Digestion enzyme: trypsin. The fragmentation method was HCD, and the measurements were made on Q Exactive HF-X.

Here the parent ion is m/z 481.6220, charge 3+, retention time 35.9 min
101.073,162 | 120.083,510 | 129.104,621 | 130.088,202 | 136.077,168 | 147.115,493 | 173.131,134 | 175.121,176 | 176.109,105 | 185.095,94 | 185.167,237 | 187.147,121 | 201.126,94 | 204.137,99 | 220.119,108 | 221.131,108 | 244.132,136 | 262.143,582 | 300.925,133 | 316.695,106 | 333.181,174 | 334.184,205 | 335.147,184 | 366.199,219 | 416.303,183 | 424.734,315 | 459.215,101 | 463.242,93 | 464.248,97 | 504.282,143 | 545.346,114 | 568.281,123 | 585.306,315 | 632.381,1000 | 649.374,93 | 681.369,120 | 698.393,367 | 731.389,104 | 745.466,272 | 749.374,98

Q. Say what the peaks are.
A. 101.073 Imm-Q, 120.083 b(2)-H2O 2+, 129.104 y(1)-H2O, 130.088 y(1)-NH3, 147.115 y(1), 220.119 b(4)-H2O 2+, 316.695 y(5) 2+, 416.303 y(3), 545.346 y(4), 568.281 b(5)-NH3, 585.306 b(5), 632.381 y(5), 649.374 y(11)-NH3 2+, 681.369 b(6)-NH3, 698.393 b(6), 745.466 y(6)

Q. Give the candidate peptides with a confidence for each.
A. KQAEQLISEIRK (prob. 0.99)